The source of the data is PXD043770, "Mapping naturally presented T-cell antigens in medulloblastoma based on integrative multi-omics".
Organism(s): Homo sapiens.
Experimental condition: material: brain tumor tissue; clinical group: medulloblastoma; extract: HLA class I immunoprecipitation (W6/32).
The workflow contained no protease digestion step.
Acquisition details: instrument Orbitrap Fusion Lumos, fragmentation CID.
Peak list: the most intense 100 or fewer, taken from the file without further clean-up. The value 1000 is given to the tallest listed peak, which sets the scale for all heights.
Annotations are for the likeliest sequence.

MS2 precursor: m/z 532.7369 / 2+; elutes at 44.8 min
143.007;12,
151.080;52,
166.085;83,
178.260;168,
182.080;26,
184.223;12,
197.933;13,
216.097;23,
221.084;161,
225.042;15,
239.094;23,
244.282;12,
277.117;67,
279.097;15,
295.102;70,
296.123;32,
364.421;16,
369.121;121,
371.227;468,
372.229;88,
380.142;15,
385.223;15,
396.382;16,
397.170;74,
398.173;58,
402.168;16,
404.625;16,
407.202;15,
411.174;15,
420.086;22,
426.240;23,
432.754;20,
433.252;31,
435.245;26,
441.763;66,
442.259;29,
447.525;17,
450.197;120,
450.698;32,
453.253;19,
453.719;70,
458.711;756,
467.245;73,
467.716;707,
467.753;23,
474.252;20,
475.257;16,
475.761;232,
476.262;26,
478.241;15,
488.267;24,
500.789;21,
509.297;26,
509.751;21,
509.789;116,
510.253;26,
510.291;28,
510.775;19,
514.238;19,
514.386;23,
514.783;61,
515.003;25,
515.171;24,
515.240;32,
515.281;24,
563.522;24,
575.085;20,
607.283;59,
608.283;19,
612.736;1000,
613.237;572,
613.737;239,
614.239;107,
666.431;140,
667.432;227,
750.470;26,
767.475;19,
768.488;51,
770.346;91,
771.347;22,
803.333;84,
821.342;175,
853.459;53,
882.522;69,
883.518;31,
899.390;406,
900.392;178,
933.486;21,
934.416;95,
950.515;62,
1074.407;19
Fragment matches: 166.085 y1, 277.117 y2-H2O, 407.202 b4, 450.197 b8++, 450.698 b8++ iso1, 478.241 b5, 607.283 b6, 608.283 b6 iso1, 770.346 b7, 771.347 b7 iso1, 899.390 b8, 900.392 b8 iso1
Leading candidate: HPATAEYEF - probable, 90%
Modified residues: none | Calculated mass: 1063.4611 Da | Mass error: -1.7 ppm | Explained intensity: 13% | Bond coverage: 5 of 8 | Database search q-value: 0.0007 | Species: Homo sapiens | Observed mass: 1063.459 Da | Order not fixed by the main ion series: H1-T4